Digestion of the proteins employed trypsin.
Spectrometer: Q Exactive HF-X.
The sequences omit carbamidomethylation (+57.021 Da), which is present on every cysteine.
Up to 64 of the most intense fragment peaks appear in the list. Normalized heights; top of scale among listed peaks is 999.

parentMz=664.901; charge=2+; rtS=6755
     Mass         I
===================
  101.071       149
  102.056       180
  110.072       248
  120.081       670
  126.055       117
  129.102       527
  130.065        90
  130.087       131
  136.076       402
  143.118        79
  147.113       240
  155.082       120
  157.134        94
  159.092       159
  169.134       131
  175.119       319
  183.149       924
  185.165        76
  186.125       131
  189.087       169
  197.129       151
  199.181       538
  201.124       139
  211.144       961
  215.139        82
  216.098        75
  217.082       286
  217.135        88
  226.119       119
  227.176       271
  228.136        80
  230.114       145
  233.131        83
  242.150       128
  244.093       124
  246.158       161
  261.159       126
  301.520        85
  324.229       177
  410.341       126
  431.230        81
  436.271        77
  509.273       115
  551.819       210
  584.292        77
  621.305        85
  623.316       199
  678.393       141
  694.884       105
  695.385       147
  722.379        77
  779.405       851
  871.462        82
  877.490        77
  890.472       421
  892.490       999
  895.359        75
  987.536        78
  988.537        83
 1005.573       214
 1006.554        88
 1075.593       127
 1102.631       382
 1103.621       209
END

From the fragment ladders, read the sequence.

The uncharged mass of the precursor at m/z 664.901 (2+) is 1327.787 Da.

With water plus a proton (19.018) as the starting point, the y ladder from the C-terminus reads:
y1 147.113: +128.095 = K
y? 509.273: +362.160 = an unread stretch
y? 623.316: +114.043 = N
y? 722.379: +99.063 = V
y? 779.405: +57.026 = G
y? 892.490: +113.085 = L/I
y? 1005.573: +113.083 = L/I
y? 1102.631: +97.058 = P
MH+ exceeds the last y ion by 226.16, corresponding to maybe L/I + L/I

b ladder from the N-terminus, baseline proton = 1.007:
b2 227.176: +226.169 = maybe L/I + L/I
b3 324.229: +97.053 = P

Putting the steps together: [226.169]PLLGVN[362.160]K. This is not a full sequence. Mass does not tell L from I, so L stands for either.

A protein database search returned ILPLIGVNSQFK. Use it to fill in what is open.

IL weighs 226.168, for the gap of 226.169.
SQF weighs 362.159, for the gap of 362.160.
The peptide's calculated mass is 1327.786 Da.

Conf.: 99%
Fragment matches: {"147.11": "y1", "509.27": "y4", "623.32": "y5", "722.38": "y6", "779.41": "y7", "892.49": "y8", "1005.57": "y9", "1102.63": "y10", "551.82": "y10 2+", "227.18": "b2", "324.23": "b3", "129.10": "y1-H2O", "130.09": "y1-NH3", "988.54": "y9-NH3", "199.18": "a2", "101.07": "imm Q", "120.08": "imm F"}